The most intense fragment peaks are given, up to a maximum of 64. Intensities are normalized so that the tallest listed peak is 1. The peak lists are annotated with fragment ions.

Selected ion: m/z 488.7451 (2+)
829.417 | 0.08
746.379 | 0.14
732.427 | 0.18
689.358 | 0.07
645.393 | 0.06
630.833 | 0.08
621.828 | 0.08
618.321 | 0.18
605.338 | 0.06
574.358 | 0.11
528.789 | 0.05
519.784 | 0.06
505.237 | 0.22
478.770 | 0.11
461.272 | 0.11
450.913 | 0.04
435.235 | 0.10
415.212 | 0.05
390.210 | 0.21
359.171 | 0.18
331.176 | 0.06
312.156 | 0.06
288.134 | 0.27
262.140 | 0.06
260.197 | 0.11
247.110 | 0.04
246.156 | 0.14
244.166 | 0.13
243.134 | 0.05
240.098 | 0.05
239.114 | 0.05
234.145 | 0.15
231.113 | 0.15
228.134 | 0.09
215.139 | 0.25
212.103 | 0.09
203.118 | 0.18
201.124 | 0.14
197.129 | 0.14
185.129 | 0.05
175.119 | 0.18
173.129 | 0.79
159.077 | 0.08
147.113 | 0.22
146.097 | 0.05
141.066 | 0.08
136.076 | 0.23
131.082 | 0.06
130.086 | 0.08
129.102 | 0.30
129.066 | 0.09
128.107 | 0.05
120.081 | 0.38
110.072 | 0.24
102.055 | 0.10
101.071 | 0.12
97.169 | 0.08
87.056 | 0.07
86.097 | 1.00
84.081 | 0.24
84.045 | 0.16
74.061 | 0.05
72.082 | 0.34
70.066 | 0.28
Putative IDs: no confident match

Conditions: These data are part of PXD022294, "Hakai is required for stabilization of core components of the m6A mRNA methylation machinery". Sample species: Drosophila melanogaster. Experimental condition: strain: S2R+; material: cells; genotype: control knockdown (lacZ dsRNA). enzyme=trypsin. Recorded with HCD fragmentation (instrument: Q Exactive Plus).